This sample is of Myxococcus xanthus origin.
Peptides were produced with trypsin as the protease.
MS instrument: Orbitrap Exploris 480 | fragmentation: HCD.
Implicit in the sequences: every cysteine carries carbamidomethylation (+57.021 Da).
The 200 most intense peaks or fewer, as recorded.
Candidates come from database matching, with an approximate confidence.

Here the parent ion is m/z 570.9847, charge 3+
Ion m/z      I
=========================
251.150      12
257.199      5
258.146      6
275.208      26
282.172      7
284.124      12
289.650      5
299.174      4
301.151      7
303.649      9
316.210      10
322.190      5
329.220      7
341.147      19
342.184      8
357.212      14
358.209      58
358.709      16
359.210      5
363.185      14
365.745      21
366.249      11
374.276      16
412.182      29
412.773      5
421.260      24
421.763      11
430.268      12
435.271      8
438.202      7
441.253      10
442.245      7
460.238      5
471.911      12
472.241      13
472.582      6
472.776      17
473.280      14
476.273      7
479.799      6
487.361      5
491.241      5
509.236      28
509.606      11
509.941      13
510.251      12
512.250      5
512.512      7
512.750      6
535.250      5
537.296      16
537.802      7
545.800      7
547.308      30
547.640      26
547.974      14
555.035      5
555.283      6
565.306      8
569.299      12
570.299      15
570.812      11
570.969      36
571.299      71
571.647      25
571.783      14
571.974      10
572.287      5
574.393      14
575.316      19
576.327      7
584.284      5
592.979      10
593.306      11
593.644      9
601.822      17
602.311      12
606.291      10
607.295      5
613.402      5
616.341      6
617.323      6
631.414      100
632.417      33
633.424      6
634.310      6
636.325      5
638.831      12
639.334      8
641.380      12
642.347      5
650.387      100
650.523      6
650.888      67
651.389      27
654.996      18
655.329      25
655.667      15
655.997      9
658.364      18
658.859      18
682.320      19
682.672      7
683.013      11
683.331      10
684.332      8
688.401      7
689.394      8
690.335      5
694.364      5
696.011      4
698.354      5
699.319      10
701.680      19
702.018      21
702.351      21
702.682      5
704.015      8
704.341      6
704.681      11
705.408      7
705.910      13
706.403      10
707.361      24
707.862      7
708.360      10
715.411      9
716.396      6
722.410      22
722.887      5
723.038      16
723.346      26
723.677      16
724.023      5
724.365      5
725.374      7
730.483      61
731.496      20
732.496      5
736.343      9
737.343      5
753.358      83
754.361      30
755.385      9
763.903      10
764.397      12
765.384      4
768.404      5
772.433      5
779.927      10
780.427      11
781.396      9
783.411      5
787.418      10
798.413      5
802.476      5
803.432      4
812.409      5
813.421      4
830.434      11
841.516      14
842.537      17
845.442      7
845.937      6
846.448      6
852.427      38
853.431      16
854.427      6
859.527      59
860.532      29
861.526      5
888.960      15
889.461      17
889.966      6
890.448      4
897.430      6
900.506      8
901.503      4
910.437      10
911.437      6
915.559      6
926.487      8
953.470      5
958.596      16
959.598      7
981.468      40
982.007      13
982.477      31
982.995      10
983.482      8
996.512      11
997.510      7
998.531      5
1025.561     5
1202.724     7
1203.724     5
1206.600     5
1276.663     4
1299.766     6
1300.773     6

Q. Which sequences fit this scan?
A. APDQPPFVEVGSIVKK
Confidence: very likely, 95%
Other possibilities: none

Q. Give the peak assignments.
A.
y2	275.21
y3	374.28
y4	487.36
y5	574.39
y6	631.41
y6(2+)	316.21
y7	730.48
y7(2+)	365.75
y8	859.53
y8(2+)	430.27
y9	958.60
y9(2+)	479.80
y11	1202.72
y12	1299.77
y12(2+)	650.39
y15(3+)	547.31
b3	284.12
b4	412.18
b5	509.24
b6	606.29
b7	753.36
b8	852.43
b9	981.47
y2-H2O	257.20
y6-H2O	613.40
y8-H2O	841.52
y8-H2O(2+)	421.26
y12-H2O(2+)	641.38
y13-H2O(2+)	705.41
y13-NH3(2+)	705.91
a9	953.47
precursor-NH3(3+)	565.31
int GSI	258.15
int PDQ	341.15
int PPF	342.18
int VGSI	357.21
int PDQP	438.20
int PPFV	441.25
int PDQPP	535.25
int PDQPPF	682.32
y7(2+) isotope	366.25
y8-H2O(2+) isotope	421.76
y15(3+) isotope	547.64
y15(3+) 2nd isotope	547.97
b6 isotope	607.30
y6 isotope	632.42
y6 2nd isotope	633.42
y12(2+) isotope	650.89
y12(2+) 2nd isotope	651.39
b7 isotope	754.36
b8 isotope	853.43
b8 2nd isotope	854.43
y8 isotope	860.53
y9 isotope	959.60
b9 isotope	982.48
b9 2nd isotope	983.48
y11 isotope	1203.72
y12 isotope	1300.77